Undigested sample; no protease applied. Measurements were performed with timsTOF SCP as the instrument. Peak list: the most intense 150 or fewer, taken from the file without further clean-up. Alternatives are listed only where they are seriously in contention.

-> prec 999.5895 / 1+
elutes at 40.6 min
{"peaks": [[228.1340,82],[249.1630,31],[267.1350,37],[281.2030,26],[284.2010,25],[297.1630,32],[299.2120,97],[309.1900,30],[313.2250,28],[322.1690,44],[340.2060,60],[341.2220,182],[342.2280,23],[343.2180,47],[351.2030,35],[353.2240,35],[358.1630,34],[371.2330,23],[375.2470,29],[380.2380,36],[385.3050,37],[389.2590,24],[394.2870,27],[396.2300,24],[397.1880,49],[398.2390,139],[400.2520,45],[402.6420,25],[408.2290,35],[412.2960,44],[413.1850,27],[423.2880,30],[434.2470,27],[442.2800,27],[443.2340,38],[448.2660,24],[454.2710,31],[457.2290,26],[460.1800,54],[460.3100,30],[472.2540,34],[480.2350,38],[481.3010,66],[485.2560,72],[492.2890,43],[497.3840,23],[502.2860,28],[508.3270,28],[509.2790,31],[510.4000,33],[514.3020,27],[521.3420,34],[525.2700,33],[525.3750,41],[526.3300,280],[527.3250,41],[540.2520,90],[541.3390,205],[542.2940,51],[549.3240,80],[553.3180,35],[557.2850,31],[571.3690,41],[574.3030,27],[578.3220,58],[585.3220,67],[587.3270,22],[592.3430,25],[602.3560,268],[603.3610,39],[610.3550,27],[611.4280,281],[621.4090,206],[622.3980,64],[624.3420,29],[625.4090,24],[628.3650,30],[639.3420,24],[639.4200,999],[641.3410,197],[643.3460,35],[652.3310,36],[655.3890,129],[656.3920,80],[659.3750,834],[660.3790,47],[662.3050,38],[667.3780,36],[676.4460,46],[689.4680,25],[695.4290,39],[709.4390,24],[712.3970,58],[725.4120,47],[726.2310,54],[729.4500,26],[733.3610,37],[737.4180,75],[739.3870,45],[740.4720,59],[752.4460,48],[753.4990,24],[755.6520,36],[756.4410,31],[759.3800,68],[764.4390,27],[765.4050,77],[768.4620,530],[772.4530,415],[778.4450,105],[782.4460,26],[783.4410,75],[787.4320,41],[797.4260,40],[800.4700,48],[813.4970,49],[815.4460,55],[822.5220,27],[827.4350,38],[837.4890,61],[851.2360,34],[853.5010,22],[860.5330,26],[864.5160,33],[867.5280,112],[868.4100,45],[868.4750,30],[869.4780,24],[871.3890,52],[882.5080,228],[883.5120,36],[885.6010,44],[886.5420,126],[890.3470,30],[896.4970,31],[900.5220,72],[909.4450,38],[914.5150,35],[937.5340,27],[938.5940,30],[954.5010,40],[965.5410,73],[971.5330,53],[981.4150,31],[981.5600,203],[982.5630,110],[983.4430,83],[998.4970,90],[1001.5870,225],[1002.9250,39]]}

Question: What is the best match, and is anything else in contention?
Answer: NLIGKIENV
Estimated confidence: confident, 99%

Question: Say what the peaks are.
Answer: 228.1340 b2, 284.2010 int LIG, 299.2120 int IGK, 313.2250 a3, 341.2220 b3, 342.2280 b3+i, 353.2240 int KIE-H2O, 371.2330 int KIE, 380.2380 b4-H2O, 398.2390 b4, 412.2960 int LIGK, 457.2290 y4-NH3, 508.3270 b5-H2O, 526.3300 b5, 527.3250 b5+i, 585.3220 y5-NH3, 602.3560 y5, 603.3610 y5+i, 611.4280 a6, 621.4090 b6-H2O, 622.3980 b6-NH3, 639.4200 b6, 659.3750 y6, 660.3790 y6+i, 740.4720 a7, 768.4620 b7, 772.4530 y7, 867.5280 y8-H2O, 882.5080 b8, 883.5120 b8+i, 981.5600 parent-H2O, 982.5630 parent-H2O+i